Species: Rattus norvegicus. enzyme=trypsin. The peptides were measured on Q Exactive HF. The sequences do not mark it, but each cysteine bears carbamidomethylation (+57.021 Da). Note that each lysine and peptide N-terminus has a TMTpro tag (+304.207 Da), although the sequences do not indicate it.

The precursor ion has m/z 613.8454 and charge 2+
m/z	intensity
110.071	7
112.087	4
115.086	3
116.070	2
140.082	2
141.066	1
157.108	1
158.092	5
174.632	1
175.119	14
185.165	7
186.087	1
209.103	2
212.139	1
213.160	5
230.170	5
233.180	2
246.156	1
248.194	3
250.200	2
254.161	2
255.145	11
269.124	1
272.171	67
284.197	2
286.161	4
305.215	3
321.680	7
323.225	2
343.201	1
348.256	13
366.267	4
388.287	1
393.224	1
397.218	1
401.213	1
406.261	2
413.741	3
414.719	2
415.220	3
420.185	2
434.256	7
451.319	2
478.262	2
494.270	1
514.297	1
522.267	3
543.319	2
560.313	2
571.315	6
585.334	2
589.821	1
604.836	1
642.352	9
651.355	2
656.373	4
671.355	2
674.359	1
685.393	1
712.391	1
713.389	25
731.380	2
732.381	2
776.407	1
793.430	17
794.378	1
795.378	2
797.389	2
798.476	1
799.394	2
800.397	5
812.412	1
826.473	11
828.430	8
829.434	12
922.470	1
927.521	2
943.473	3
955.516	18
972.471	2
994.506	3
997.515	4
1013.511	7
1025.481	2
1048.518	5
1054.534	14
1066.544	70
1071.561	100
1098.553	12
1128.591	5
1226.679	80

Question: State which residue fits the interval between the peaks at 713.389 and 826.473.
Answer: The residue mass of leucine or isoleucine (L/I) is 113.084, which matches the gap of 113.084.

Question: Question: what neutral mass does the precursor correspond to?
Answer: Using (m/z − 1.00728) × 2, the mass is 1225.676 Da.

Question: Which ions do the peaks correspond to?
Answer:
* 175.119 = y1
* 272.171 = y2
* 401.213 = y3
* 514.297 = y4
* 585.334 = y5
* 656.373 = y6
* 793.430 = y7
* 397.218 = y7²⁺
* 434.256 = b1
* 571.315 = b2
* 642.352 = b3
* 713.389 = b4
* 826.473 = b5
* 413.741 = b5²⁺
* 955.516 = b6
* 478.262 = b6²⁺
* 157.108 = y1-H2O
* 158.092 = y1-NH3
* 254.161 = y2-H2O
* 255.145 = y2-NH3
* 776.407 = y7-NH3
* 406.261 = a1
* 543.319 = a2
* 685.393 = a4
* 798.476 = a5
* 927.521 = a6
* 604.836 = precursor-H2O²⁺
* 1226.679 = precursor
* 393.224 = int(HAAL)
* 110.071 = immonium H
* 112.087 = immonium R-NH3
* 305.215 = whole tag

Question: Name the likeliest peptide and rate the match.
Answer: EHAALEPR
Conf.: 0.99
Alternative assignments: -

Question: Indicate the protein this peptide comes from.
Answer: Aconitate hydratase, mitochondrial (Aco2, Q9ER34), residues 672 to 679.

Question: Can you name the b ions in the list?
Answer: b1, b2, b3, b4, b5 and b6.